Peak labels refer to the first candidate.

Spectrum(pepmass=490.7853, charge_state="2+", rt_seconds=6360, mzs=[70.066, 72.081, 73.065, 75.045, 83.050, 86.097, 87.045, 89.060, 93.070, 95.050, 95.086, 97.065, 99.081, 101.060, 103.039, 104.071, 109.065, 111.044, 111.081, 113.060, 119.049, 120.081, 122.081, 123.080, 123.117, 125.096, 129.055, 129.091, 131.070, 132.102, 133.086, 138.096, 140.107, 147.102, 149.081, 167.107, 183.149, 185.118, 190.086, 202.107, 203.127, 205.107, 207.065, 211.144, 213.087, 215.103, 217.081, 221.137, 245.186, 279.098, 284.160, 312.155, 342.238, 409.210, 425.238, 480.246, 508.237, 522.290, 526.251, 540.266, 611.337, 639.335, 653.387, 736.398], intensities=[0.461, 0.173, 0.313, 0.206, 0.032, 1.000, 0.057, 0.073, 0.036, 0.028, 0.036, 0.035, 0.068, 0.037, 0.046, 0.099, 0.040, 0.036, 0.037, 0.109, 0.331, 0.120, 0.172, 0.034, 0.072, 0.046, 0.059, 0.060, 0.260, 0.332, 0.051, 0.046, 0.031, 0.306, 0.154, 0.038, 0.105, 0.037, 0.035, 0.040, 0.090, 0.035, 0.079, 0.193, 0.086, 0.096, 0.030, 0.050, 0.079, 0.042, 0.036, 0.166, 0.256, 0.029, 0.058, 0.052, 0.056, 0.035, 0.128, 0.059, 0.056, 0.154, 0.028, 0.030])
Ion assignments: [(70.07, "imm P"), (72.08, "imm V"), (86.10, "imm L/I"), (132.10, "y1"), (215.10, "b2"), (245.19, "y2"), (284.16, "a3"), (312.16, "b3"), (342.24, "y3"), (425.24, "DPVL internal"), (522.29, "PVLDP internal"), (611.34, "a6"), (639.34, "b6")]
Peptide: VDPVLDPLL, probability 40%; VDIPDVPLL, probability 35%; anything else, probability 25%
The fragments do not clearly separate these candidates.

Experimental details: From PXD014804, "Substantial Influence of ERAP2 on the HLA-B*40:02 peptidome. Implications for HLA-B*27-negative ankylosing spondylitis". Species of origin: Homo sapiens. The sample: strain: HMy2.C1R transfected with HLA-B*40:02; material: B lymphoblastoid cells; extract: HLA class I-bound peptides (W6/32 immunoaffinity, acid elution). A protease was not used on the sample before the peptides were measured. Instrument used: Q Exactive. Fragmentation used: HCD.